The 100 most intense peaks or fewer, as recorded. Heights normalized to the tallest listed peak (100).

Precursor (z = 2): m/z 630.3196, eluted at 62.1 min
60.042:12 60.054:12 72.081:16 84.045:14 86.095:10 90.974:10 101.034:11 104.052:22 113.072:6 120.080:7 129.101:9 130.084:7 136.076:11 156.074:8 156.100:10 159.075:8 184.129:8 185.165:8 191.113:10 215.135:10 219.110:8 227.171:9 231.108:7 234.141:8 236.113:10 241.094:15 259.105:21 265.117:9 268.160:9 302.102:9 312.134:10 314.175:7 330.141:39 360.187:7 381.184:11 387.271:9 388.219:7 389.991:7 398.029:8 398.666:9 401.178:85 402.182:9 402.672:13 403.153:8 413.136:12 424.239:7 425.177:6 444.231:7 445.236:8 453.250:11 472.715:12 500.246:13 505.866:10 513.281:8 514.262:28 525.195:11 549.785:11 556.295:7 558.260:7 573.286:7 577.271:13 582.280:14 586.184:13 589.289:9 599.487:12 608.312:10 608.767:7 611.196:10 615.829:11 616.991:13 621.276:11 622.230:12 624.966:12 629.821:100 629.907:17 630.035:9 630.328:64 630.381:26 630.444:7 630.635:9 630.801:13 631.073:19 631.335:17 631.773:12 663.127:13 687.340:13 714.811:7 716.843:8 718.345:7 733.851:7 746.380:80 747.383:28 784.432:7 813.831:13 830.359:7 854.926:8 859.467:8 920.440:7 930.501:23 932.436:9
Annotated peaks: 401.178: b5+ | 746.380: y8+ | 330.141: b4+ | 514.262: b6+ | 747.383: y8+ isotope | 930.501: y10+ | 259.105: b3+ | 241.094: b3-H2O+ | 101.034: b1+ | 312.134: b4-H2O+ | 86.095: imm L/I | 402.182: b5+ isotope | 129.101: y1-H2O+ | 859.467: y9+ | 120.080: imm F | 130.084: y1-NH3+ | 231.108: a3+
Match: [Carbamyl]-GGTAAIPGPFGSGK
Posterior probability: 40%
Other possibilities: nothing close

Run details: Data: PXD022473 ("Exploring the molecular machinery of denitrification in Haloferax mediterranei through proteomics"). Sampled organism(s): Haloferax mediterranei ATCC 33500. Sample conditions: strain: R-4 (ATCC 33500); material: membrane fraction (detergent micelles); genotype: wild type; treatment: anaerobic with 50 mM nitrate (denitrifying); time: 6 days anaerobic incubation; medium: 20% salt water with 0.5% yeast extract; extract: Triton X-100 solubilised membrane proteins; method: reversed-phase peptide LC, positive ESI QTOF, Auto MS/MS. Peptides were generated by digestion with trypsin. The fragmentation method was CID.